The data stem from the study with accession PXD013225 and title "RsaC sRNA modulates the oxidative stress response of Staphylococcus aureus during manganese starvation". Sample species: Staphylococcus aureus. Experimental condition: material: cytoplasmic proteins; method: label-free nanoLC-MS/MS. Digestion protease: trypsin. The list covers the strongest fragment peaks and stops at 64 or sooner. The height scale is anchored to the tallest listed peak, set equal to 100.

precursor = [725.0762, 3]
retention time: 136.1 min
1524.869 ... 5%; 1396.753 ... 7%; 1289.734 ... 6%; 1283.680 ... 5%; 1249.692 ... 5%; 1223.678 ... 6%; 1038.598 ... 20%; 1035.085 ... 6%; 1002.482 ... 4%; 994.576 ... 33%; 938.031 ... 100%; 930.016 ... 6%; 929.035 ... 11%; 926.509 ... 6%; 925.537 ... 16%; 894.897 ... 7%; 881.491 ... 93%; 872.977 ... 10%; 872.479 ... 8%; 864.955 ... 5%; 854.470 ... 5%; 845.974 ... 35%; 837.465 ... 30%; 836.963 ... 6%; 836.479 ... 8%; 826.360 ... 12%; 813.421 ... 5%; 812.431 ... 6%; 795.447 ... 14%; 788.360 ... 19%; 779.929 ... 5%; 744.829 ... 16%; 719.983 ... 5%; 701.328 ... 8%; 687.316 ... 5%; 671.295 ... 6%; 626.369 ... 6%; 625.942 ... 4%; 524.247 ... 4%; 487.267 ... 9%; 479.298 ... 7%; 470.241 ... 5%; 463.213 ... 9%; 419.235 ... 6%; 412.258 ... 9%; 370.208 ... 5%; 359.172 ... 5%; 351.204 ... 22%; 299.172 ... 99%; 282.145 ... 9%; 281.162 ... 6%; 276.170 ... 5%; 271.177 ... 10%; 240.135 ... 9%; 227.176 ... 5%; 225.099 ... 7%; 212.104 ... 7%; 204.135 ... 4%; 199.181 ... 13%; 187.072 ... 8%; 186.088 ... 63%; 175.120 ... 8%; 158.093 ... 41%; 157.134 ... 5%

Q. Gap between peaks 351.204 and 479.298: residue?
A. Observed 128.094, residue mass 128.095, matched to lysine (K).

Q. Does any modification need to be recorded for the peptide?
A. Modifications to report: none.

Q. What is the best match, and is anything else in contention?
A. NAIIATGSRPIEIPNFKFGK
How sure: 99%

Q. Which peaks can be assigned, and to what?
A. y17++ at 938.03, b3 at 299.17, y16++ at 881.49, b2 at 186.09, a2 at 158.09, y15++ at 845.97, y18++ at 994.58, y7 at 837.47, y3 at 351.20, y14++ at 795.45, int II-CO at 199.18, y17-H2O++ at 929.04, a3 at 271.18, y16-NH3++ at 872.98, b3-NH3 at 282.15, int PNFK at 487.27, b4 at 412.26, y16-H2O++ at 872.48, int PN at 212.10, y4 at 479.30, y15-H2O++ at 836.96, b3-H2O at 281.16, y11 at 1289.73, b12 at 1223.68, y5 at 626.37, y7++ at 419.24, int II at 227.18, int PNF at 359.17, int FK at 276.17, y2 at 204.14

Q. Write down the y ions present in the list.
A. y2, y3, y4, y5, y7, y11, y14, y15, y16, y17 and y18.

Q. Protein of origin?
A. Dihydrolipoyl dehydrogenase (pdhD, P0A0E8), residues 142 to 161; it is shared, with other genes numbering 3.

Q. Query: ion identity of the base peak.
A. The m/z 938.031 peak is y17++, meaning the last 17 residues (IATGSRPIEIPNFKFGK), charge 2+.